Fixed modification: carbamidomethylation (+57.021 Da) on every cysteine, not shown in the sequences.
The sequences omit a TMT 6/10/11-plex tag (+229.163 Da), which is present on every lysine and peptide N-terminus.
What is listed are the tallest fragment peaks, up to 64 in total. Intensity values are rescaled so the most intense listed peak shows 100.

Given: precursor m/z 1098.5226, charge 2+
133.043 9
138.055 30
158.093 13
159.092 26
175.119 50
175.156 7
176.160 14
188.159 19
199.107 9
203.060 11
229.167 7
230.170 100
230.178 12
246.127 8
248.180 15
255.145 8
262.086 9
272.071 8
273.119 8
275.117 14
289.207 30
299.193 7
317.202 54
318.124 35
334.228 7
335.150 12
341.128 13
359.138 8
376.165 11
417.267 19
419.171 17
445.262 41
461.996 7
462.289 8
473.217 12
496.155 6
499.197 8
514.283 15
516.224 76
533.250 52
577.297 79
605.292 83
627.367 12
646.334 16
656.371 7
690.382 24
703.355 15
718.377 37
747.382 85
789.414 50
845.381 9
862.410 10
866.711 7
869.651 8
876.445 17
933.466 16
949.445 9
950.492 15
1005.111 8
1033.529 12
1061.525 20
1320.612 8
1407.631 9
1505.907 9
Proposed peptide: SQCLASGQWSDTLPTCR - 99%
Molecular formula: C88[13C]4H147N26[15N]O31S2
Theoretical neutral mass: 2195.0302 Da
Matched intensity: 78%
Bond coverage: 15 of 16
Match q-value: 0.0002
Residues the ladder does not order: P14-T15
Labelled peaks:
133.043 9 imm(C(cam))
138.055 30 unknown
158.093 13 y1-NH3
159.092 26 imm(W)
175.119 50 y1
175.156 7 unknown
176.160 14 unknown
188.159 19 unknown
199.107 9 PT internal
203.060 11 unknown
229.167 7 unknown
230.170 100 tag ion
230.178 12 unknown
246.127 8 unknown
248.180 15 unknown
255.145 8 unknown
262.086 9 TC internal
272.071 8 unknown
273.119 8 SGQ internal
275.117 14 unknown
289.207 30 a1
299.193 7 unknown
317.202 54 b1
318.124 35 y2-NH3
334.228 7 unknown
335.150 12 y2
341.128 13 PTC-H2O internal
359.138 8 PTC internal
376.165 11 unknown
417.267 19 a2
419.171 17 y3-NH3
445.262 41 b2
461.996 7 unknown
462.289 8 unknown
473.217 12 QCLA internal
496.155 6 unknown
499.197 8 unknown
514.283 15 unknown
516.224 76 y4-NH3
533.250 52 y4
577.297 79 a3
605.292 83 b3
627.367 12 unknown
646.334 16 y5
656.371 7 unknown
690.382 24 a4
703.355 15 unknown
718.377 37 b4
747.382 85 y6
789.414 50 b5
845.381 9 y7-NH3
862.410 10 y7
866.711 7 unknown
869.651 8 unknown
876.445 17 b6
933.466 16 b7
949.445 9 y8
950.492 15 unknown
1005.111 8 unknown
1033.529 12 a8
1061.525 20 b8
1320.612 8 y11
1407.631 9 y12
1505.907 9 unknown

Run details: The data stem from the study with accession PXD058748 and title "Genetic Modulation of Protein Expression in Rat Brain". Species sampled: Rattus norvegicus. Digestion protease: trypsin. The mass spectrometer used was Orbitrap Fusion, with HCD as the fragmentation method.